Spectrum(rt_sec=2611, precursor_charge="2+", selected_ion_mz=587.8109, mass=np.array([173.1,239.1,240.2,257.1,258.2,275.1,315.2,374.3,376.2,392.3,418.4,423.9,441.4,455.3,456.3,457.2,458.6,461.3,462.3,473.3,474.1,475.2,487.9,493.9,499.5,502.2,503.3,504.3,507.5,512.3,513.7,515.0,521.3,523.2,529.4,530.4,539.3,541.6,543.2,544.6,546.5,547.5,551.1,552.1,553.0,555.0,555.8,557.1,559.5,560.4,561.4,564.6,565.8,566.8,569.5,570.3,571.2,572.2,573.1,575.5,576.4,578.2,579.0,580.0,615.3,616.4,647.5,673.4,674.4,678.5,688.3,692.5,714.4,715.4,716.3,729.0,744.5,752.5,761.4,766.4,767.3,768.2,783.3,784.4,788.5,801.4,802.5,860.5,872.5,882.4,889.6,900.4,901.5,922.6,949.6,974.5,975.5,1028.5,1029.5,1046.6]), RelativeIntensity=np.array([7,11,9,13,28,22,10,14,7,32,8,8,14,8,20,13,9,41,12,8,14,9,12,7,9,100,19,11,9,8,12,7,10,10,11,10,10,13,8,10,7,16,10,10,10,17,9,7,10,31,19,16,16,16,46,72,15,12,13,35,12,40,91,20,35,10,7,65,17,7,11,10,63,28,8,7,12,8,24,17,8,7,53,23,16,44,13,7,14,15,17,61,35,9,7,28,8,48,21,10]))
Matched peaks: none made
Sequence: unidentified

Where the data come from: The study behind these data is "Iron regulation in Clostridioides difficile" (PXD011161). Taxonomy: Clostridioides difficile 050-P50-2011. Conditions of this sample: material: cells (cytoplasmic proteome); genotype: wild type; treatment: low iron; dose: 0.2 µM iron; time: exponential growth phase; medium: Clostridium difficile minimal medium (CDMM). The proteins were cleaved with trypsin. MS instrument: LTQ Orbitrap Elite | fragmentation: CID. Fragment masses are of low resolution, good to about 0.5 m/z.